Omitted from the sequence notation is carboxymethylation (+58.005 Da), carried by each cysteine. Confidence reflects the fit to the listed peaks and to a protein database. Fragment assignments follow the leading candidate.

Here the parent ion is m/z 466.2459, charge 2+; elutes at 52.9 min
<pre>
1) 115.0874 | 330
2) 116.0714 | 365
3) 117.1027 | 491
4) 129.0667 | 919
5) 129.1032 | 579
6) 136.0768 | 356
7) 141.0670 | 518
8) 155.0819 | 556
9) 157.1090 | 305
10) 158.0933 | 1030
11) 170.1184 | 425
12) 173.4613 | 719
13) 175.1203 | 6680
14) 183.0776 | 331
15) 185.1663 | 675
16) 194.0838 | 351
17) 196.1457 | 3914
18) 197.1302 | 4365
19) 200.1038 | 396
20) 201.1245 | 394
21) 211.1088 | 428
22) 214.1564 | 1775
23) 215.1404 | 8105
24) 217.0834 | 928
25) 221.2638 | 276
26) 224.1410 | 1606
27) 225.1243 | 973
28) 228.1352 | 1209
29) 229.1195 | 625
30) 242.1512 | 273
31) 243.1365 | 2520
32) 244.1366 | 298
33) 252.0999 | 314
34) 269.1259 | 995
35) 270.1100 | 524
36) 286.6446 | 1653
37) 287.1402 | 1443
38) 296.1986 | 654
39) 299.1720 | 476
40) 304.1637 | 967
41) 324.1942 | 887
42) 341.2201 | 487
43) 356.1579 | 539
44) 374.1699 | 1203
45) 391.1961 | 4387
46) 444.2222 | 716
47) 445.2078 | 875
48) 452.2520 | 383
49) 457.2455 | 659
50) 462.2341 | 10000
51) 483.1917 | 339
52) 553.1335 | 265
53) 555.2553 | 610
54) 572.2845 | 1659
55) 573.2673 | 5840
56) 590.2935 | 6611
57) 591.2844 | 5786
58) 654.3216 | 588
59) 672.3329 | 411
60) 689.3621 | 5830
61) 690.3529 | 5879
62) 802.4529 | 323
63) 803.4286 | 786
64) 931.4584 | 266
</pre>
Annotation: 175.12 y1 +R, 304.16 y2 +E, 391.20 y3 +S, 462.23 y4 +A, 590.29 y5 +Q, 689.36 y6 +V, 802.45 y7 +L, 243.14 b2 +EL, 157.11 y1-H2O, 158.09 y1-NH3, 287.14 y2-NH3, 374.17 y3-NH3, 444.22 y4-H2O, 445.21 y4-NH3, 572.28 y5-H2O, 573.27 y5-NH3, 286.64 y5-H2O++, 672.33 y6-NH3, 225.12 b2-H2O, 324.19 b3-H2O, 452.25 b4-H2O, 215.14 a2, 457.25 parent-H2O++, 200.10 int QA, 217.08 int SE, 228.14 int VQ, 299.17 int VQA, 341.22 int LVQ
Putative peptide: ELVQASER (0.50); QLVEASER (0.35)
The evidence is split between these peptides.
Neutral mass: 930.477 Da

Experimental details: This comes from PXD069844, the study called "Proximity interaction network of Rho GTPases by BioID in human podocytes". In terms of species, the sample is from Homo sapiens. The sample: material: immortalized podocytes, streptavidin pulldown; treatment: BioID bait Cdc42; genotype: nucleotide-free mutant. Protease: trypsin. Acquisition instrument: Orbitrap Fusion.